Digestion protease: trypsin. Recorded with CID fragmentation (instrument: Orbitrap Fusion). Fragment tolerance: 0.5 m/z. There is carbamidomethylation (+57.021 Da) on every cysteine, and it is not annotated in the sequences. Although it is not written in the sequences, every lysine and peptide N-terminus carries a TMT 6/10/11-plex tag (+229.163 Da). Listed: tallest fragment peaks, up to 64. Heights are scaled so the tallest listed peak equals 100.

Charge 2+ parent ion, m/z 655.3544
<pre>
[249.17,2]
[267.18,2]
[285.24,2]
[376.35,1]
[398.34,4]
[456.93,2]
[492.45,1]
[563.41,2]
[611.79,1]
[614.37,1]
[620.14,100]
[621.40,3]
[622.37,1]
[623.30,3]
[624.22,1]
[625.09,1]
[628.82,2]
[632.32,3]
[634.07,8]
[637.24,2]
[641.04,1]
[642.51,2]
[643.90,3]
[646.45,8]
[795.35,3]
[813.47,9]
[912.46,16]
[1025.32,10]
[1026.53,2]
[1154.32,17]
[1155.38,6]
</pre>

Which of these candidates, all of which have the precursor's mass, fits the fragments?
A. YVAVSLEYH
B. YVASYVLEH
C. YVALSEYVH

Candidate B. b and y ions matched to peaks: 3 for A, 9 for B and 4 for C.

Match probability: 0.99
Explained peaks: {"b(8)": 1154.32, "b(6)": 912.46, "b(7)": 1025.32, "b(5)": 813.47, "prec-H2O^2+": 646.45, "b(8) 13C": 1155.38, "y(3)": 398.34, "b(5)-H2O": 795.35, "b(4)-H2O": 632.32, "y(2)-H2O": 267.18, "y(5)-H2O": 642.51, "y(2)": 285.24}